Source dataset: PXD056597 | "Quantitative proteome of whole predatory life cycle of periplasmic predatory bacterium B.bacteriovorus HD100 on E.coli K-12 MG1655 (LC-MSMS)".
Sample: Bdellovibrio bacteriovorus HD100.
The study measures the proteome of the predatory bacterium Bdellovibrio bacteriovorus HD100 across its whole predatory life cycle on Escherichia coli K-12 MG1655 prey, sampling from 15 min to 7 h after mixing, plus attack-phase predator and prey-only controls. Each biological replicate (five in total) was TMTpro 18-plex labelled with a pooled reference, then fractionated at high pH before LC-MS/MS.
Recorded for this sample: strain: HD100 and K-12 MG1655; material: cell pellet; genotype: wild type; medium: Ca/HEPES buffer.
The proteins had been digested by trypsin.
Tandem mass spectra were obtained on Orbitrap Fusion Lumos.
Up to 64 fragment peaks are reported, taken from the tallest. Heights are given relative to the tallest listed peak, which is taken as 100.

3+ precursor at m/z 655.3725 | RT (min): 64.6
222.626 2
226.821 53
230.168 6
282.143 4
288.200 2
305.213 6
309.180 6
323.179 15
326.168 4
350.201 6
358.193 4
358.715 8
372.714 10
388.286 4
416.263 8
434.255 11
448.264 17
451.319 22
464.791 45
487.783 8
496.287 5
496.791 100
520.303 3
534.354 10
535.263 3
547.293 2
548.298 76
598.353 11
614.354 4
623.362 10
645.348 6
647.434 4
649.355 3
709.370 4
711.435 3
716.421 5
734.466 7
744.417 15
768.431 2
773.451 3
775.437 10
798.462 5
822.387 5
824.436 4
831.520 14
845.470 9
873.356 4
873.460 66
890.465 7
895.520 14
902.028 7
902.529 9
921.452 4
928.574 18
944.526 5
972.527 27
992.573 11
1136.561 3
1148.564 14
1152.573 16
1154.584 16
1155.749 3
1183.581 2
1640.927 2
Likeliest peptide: (+304.21)-ENPVEVPPSLM(+15.99)K(+304.21) - 99%
Formula: C75[13C]14H148N16[15N]4O26S
Cleavages seen: 11 of 11
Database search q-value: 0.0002
Protein: Trigger factor (tig, Q6MH01)
Protein positions: 298-309
Species: Bdellovibrio bacteriovorus
Observed mass: 1963.096 Da
Interpreted peaks: 282.143 (internal PPS), 305.213 (tag ion), 326.168 (internal PVE), 416.263 (y5-CH4SO++), 434.255 (b1), 448.264 (y5++), 451.319 (y1), 464.791 (y6-CH4SO++), 487.783 (y6-H2O++), 496.791 (y6++), 520.303 (a2), 534.354 (y2-CH4SO), 548.298 (b2), 598.353 (y2), 645.348 (b3), 647.434 (y3-CH4SO), 711.435 (y3), 716.421 (a4), 734.466 (y4-CH4SO), 744.417 (b4), 798.462 (y4), 831.520 (y5-CH4SO), 845.470 (a5), 873.460 (b5), 895.520 (y5), 928.574 (y6-CH4SO), 972.527 (b6), 992.573 (y6)